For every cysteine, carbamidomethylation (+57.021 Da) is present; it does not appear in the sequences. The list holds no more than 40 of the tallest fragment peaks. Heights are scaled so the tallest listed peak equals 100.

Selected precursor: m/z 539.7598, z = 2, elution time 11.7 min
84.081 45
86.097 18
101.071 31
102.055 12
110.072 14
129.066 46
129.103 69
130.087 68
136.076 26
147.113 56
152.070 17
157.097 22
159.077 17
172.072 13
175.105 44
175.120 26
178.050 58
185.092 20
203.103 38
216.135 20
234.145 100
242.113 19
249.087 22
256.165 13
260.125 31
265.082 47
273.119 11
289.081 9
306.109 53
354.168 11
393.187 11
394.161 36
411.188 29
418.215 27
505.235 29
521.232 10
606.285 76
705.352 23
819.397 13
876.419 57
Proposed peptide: TTGNVTSQDR
Estimated probability: 99%
Mods: none
Error: -0.0 ppm
Bonds covered: 6 of 9
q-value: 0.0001
From protein: Intermediate filament protein ifa-1 (ifa-1, P90901)
Residues: 26-35
Neutral mass: 1077.505 Da
What each peak is: 101.071: immonium Q, 175.120: y1, 185.092: b2-H2O, 203.103: b2, 242.113: b3-H2O, 260.125: b3, 273.119: y2-NH3, 505.235: y4, 606.285: y5, 705.352: y6, 819.397: y7, 876.419: y8

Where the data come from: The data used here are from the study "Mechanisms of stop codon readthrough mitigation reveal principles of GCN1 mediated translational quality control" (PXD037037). Species listed for the study: Caenorhabditis elegans and Homo sapiens. The proteins underwent trypsin digestion. The instrument in this experiment was Q Exactive HF; ions were fragmented by HCD.